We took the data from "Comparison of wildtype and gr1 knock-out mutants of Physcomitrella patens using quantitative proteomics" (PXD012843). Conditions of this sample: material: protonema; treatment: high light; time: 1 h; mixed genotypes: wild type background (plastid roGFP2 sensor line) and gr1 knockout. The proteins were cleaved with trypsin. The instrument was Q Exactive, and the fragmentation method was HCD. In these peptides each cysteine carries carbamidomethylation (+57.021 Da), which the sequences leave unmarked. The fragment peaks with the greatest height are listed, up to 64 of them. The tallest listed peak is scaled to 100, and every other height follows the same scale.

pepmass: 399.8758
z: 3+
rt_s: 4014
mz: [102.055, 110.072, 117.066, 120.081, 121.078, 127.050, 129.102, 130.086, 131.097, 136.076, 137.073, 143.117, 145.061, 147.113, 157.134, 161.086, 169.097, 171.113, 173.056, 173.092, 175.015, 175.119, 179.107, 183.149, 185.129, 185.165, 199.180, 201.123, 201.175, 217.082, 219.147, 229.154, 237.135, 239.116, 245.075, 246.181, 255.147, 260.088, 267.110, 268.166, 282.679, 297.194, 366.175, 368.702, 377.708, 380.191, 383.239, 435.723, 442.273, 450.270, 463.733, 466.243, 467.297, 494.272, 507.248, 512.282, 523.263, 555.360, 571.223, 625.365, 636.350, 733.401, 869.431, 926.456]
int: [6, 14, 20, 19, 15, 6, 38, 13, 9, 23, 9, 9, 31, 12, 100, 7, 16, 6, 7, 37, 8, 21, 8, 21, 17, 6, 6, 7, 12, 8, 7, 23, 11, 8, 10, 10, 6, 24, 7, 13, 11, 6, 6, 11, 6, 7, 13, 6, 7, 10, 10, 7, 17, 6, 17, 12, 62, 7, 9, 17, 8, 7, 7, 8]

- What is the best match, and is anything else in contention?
  AISGDELEHVK - confident

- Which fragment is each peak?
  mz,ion
102.055,immonium E
110.072,immonium H
129.102,y1-H2O+
130.086,y1-NH3+
147.113,y1+
157.134,a2+
185.129,b2+
229.154,y2-NH3+
246.181,y2+
260.088,internal SGD
366.175,internal EHV
368.702,y6-H2O++
377.708,y6++
380.191,internal LEH
383.239,y3+
463.733,y8++
494.272,y4-H2O+
507.248,y9++
512.282,y4+
625.365,y5+
869.431,y7+
926.456,y8+

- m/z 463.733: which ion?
  The peak at m/z 463.733 is assigned to y8++, which represents the last 8 residues (GDELEHVK), charge 2+.

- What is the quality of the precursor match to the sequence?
  theoretical_mz=399.8752; error=+1.5 ppm.